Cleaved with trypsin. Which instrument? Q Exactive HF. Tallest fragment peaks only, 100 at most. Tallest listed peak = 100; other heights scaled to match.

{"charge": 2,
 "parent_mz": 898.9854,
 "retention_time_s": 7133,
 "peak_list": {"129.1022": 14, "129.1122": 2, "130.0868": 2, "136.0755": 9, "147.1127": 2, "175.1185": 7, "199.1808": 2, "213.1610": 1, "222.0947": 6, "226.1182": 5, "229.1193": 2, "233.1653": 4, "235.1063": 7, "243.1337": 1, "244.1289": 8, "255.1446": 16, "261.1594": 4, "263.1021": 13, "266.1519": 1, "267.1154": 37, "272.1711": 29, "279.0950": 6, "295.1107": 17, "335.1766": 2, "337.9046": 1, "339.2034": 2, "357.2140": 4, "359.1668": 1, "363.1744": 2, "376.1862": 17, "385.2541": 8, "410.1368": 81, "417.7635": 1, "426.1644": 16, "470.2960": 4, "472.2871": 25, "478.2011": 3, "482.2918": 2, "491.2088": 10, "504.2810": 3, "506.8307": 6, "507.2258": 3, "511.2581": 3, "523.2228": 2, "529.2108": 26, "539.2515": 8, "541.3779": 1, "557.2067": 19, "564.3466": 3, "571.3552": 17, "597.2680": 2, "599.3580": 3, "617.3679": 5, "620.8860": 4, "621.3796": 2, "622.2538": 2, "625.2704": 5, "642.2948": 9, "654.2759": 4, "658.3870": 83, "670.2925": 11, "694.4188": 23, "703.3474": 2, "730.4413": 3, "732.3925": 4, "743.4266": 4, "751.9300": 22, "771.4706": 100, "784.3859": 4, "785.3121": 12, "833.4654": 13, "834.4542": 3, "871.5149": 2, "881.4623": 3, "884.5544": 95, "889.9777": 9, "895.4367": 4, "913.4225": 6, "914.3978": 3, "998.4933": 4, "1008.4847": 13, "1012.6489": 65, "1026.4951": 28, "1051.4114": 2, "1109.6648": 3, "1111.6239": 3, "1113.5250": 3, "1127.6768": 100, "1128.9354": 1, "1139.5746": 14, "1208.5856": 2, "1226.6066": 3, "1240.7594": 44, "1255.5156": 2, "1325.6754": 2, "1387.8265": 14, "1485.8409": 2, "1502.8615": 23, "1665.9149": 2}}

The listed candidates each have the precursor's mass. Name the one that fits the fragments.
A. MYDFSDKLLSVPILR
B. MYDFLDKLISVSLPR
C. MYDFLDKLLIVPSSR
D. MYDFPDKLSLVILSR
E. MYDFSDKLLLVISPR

B, MYDFLDKLISVSLPR.

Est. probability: 99%
Labelled peaks: immonium R = 129.1122, immonium Y = 136.0755, y1 = 175.1185, int. LD = 229.1193, int. FL-CO = 233.1653, int. DF-CO = 235.1063, int. DK = 244.1289, y2-NH3 = 255.1446, int. FL = 261.1594, int. DF = 263.1021, a2 = 267.1154, y2 = 272.1711, int. YD = 279.0950, b2 = 295.1107, int. LDK = 357.2140, int. DFL = 376.1862, y3 = 385.2541, b3 = 410.1368, int. YDF = 426.1644, int. LDKL = 470.2960, y4 = 472.2871, int. DFLD = 491.2088, int. FLDK = 504.2810, y9++ = 506.8307, a4 = 529.2108, int. YDFL = 539.2515, b4 = 557.2067, y10++ = 564.3466, y5 = 571.3552, y11++ = 620.8860, a5 = 642.2948, y6 = 658.3870, b5 = 670.2925, y12++ = 694.4188, y13++ = 751.9300, y7 = 771.4706, b6 = 785.3121, y14++ = 833.4654, y8 = 884.5544, precursor-H2O++ = 889.9777, a8 = 998.4933, b8-H2O = 1008.4847, y9 = 1012.6489, b8 = 1026.4951, y10-H2O = 1109.6648, y10 = 1127.6768, b9 = 1139.5746, b10 = 1226.6066, y11 = 1240.7594, b11 = 1325.6754, y12 = 1387.8265, y13-NH3 = 1485.8409, y13 = 1502.8615, y14 = 1665.9149